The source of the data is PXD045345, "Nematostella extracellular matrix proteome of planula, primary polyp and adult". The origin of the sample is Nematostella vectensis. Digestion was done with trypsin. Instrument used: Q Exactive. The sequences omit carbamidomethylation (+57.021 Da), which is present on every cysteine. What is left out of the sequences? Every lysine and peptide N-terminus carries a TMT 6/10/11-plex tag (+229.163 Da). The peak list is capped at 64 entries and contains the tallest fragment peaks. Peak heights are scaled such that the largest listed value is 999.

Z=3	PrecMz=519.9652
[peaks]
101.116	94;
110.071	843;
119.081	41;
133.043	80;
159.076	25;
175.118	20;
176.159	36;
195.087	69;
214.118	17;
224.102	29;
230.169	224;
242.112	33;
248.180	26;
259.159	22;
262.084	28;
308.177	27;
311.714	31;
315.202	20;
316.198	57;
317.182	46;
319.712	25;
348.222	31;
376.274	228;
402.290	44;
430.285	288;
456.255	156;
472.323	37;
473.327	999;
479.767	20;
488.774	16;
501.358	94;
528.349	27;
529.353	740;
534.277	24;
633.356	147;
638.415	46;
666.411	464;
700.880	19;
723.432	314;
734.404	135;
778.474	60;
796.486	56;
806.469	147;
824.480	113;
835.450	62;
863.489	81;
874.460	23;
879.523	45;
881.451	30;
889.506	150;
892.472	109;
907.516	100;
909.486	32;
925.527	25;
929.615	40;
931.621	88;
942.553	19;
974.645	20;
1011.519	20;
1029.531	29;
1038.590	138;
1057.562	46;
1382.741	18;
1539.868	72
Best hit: SLVHGTTCPK
Estimated probability: 99%
PTMs: only the fixed ones; Chemical formula: C62[13C]8H118N16[15N]2O19S; Monoisotopic mass: 1556.8750 Da; Intensity explained: 77%; Backbone bonds with an ion: 8 of 9; Neutral mass: 1556.874 Da
Ion assignments:
473.327	y2
110.071	immonium H
529.353	b3
666.411	b4
723.432	b5
430.285	b2
376.274	y1
230.169	cleaved tag
633.356	y3
806.469	b6-H2O
734.404	y4
824.480	b6
892.472	y6
907.516	b7-H2O
501.358	a3
133.043	immonium C(cam)
195.087	int HG
835.450	y5
796.486	a6
638.415	a4
317.182	y3^2+
402.290	a2
1029.531	y7
262.084	int TC
925.527	b7
159.076	int GT
534.277	b8-H2O^2+
874.460	y6-H2O
1011.519	y7-H2O